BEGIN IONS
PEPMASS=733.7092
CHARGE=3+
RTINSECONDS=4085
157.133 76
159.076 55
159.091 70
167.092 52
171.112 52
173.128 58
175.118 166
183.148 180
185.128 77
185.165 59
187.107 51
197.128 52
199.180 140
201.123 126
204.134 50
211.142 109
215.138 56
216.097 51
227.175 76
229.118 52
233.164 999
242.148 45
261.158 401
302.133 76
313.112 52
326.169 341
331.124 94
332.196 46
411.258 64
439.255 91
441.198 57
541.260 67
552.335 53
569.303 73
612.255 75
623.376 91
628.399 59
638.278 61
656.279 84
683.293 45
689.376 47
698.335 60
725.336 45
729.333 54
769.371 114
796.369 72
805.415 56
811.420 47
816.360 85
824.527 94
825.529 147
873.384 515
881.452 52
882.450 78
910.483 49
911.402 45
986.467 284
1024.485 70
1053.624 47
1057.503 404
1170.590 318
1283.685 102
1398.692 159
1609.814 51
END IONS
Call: FLAGSDPIDILAIGSC[+57.0215]HIDK[+57.0215]
Match confidence: 0.45
Competing matches: FLAGSDPIDILAIGSC[+57.0215]HID[+57.0215]K, probability 0.15; FLAGSDPIDILAIGSC[+57.0215]H[+57.0215]IDK, probability 0.15
Localization is not certain.
Observed mass: 2198.106 Da
Annotated peaks, taking the likeliest candidate: 157.133 [int LA-CO], 171.112 [int IG], 183.148 [int PI-CO], 185.128 [int LA], 187.107 [y1-NH3+], 199.180 [int IL-CO], 201.123 [int ID-CO], 204.134 [y1+], 211.142 [int PI], 216.097 [int AGS], 227.175 [int IL], 229.118 [int ID], 233.164 [a2+], 242.148 [int LAG], 261.158 [b2+], 302.133 [y2-NH3+], 326.169 [int DPI], 331.124 [int AGSD], 332.196 [b3+], 439.255 [int PIDI], 441.198 [int DPID], 552.335 [int PIDIL], 569.303 [y4+], 623.376 [int PIDILA], 729.333 [y5+], 816.360 [y6+], 873.384 [y7+], 986.467 [y8+], 1057.503 [y9+], 1170.590 [y10+], 1283.685 [y11+], 1398.692 [y12+]

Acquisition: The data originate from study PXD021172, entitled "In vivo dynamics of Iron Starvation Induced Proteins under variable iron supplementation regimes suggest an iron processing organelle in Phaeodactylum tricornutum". The biological source of the sample is Phaeodactylum tricornutum. Experimental condition: material: cells. Protease for the digest: trypsin. The measurements were made on Q Exactive Plus.